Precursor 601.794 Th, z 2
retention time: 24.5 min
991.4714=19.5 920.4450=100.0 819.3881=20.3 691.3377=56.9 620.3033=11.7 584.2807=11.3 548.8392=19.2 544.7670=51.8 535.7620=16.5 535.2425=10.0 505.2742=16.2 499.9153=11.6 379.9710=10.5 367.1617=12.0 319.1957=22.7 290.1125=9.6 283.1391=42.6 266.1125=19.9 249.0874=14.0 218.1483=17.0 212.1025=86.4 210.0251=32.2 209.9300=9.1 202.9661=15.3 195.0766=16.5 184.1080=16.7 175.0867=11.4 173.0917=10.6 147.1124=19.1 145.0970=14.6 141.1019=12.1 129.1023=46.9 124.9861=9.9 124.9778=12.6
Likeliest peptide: NPATQADWTAK (prob. 99%)
Matched intensity: 77%
Backbone bonds with an ion: 10 of 10
Protein's organism: Homo sapiens
Peaks accounted for: 147.1124 (y1), 218.1483 (y2), 319.1957 (y3), 505.2742 (y4), 620.3033 (y5), 691.3377 (y6), 819.3881 (y7), 920.4450 (y8), 991.4714 (y9), 544.7670 (y10^2+), 212.1025 (b2), 283.1391 (b3), 129.1023 (y1-18), 535.7620 (y10-18^2+), 195.0766 (b2-17), 266.1125 (b3-17), 367.1617 (b4-17), 184.1080 (a2), 145.0970 (internal AT-28), 173.0917 (internal AT)

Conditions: Derived from Homo sapiens. Sample details: strain: HUVEC; material: endothelial cell lysate immunoprecipitate; genotype: p130Cas 15F mutant overexpression; treatment: untreated; time: 0 min; extract: p130Cas IP; method: nanoLC-MS/MS Q Exactive, label-free DDA. The experiment used HCD for fragmentation.